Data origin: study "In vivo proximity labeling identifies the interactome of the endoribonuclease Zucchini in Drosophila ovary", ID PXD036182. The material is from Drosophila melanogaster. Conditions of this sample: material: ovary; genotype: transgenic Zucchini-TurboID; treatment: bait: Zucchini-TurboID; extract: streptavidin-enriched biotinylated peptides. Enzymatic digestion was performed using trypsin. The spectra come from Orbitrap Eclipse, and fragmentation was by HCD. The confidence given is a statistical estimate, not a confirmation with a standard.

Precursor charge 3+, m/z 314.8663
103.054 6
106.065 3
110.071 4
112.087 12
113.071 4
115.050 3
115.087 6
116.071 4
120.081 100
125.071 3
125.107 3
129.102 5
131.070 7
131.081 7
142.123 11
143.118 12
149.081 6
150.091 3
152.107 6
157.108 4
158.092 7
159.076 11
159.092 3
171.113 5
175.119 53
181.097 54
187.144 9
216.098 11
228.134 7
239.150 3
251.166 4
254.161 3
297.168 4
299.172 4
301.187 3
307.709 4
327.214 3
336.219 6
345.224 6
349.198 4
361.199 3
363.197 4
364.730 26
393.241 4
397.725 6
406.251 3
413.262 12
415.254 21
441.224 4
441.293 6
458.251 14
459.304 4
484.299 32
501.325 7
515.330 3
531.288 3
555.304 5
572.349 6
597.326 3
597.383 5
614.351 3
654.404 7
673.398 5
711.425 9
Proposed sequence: LTGGLAVRR
Reliability: 99%
Chemical formula: C40H75N15O11 | Calculated monoisotopic mass: 941.5770 Da | Explained intensity: 40% | Cleavages seen: 6 of 8 | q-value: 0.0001
Ions assigned: y1 175.119, y4-NH3 484.299, y7²⁺ 364.730, y8²⁺ 415.254, y3-NH3 413.262, immonium R-NH3 112.087, internal-TGG 216.098, y7-NH3 711.425, a2 187.144, y6-NH3 654.404, internal-GGL 228.134, y1-NH3 158.092, y4 501.325, y6²⁺ 336.219, y5-NH3 597.383, y1-H2O 157.108, y4²⁺ 251.166, internal-GGLA 299.172, y5²⁺ 307.709, y8-H2O²⁺ 406.251, internal-AVR 327.214